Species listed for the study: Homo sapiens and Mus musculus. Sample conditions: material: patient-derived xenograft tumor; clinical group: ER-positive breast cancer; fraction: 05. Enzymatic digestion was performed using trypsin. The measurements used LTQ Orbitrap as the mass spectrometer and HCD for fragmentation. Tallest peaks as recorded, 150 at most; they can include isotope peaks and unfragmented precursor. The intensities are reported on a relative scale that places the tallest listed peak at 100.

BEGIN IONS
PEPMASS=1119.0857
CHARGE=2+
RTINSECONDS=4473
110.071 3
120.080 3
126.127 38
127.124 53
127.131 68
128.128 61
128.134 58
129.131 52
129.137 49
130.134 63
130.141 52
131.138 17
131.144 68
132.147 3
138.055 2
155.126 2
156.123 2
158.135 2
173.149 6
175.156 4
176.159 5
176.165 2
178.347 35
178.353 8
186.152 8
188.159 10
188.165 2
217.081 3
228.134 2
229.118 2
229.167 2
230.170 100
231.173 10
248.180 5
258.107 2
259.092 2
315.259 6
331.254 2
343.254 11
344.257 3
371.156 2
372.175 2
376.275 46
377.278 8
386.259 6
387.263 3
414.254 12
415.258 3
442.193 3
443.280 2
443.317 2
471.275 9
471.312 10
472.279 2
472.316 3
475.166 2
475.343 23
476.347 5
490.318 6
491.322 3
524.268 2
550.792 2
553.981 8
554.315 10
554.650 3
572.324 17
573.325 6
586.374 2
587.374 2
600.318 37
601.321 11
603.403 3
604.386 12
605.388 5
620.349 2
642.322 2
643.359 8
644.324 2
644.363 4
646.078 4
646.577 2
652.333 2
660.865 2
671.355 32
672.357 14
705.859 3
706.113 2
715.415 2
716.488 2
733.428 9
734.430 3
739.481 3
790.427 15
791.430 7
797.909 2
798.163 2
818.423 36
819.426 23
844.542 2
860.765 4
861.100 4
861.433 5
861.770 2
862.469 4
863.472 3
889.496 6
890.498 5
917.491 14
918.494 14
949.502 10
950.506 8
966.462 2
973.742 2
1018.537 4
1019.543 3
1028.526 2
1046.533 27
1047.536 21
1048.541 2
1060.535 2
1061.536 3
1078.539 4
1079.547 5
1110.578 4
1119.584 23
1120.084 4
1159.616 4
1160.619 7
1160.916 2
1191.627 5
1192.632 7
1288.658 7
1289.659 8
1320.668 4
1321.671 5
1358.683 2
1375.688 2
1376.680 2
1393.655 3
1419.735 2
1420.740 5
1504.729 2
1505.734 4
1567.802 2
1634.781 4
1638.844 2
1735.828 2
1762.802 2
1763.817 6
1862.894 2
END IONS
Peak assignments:
120.080	immonium F
126.127	reporter
127.124	reporter
127.131	reporter
128.128	reporter
128.134	reporter
129.131	reporter
129.137	reporter
130.134	reporter
130.141	reporter
131.138	reporter
131.144	reporter
132.147	reporter M+1
217.081	ES internal
229.118	VE internal
230.170	intact tag
231.173	intact tag M+1
258.107	GEA internal
259.092	EE internal
372.175	ELE internal
376.275	y1
377.278	y1 M+1
386.259	a2
387.263	a2 M+1
414.254	b2
415.258	b2 M+1
443.280	a3
471.275	b3
472.279	b3 M+1
475.166	ESEE internal
475.343	y2
476.347	y2 M+1
572.324	a4
573.325	a4 M+1
586.374	y3-H2O
600.318	b4
601.321	b4 M+1
604.386	y3
605.388	y3 M+1
643.359	a5
644.363	a5 M+1
671.355	b5
672.357	b5 M+1
715.415	y4-H2O
733.428	y4
734.430	y4 M+1
790.427	a6
791.430	a6 M+1
818.423	b6
819.426	b6 M+1
862.469	y5
863.472	y5 M+1
889.496	a7
890.498	a7 M+1
917.491	b7
918.494	b7 M+1
949.502	y6
950.506	y6 M+1
1018.537	a8
1019.543	a8 M+1
1028.526	b8-H2O
1046.533	b8
1047.536	b8 M+1
1048.541	b8 M+2
1060.535	y7-H2O
1078.539	y7
1079.547	y7 M+1
1159.616	b9
1191.627	y8
1192.632	y8 M+1
1288.658	b10
1289.659	b10 M+1
1320.668	y9
1321.671	y9 M+1
1375.688	b11
1419.735	y10
1504.729	b12
Best candidate: [TMT6plex]-PSGEAFVELESEEEVK[TMT6plex], probability 99%
Molecular formula: C93[13C]8H159N19[15N]2O35
Error: +2.3 ppm
Explained intensity: 80%
Backbone bonds with an ion: 14 of 15
Protein: Heterogeneous nuclear ribonucleoprotein H2 (HNRNPH2, P55795)
Residues: 53-68
Organism: Homo sapiens
Observed mass: 2236.157 Da
Residues whose order the peaks leave open: P1-S2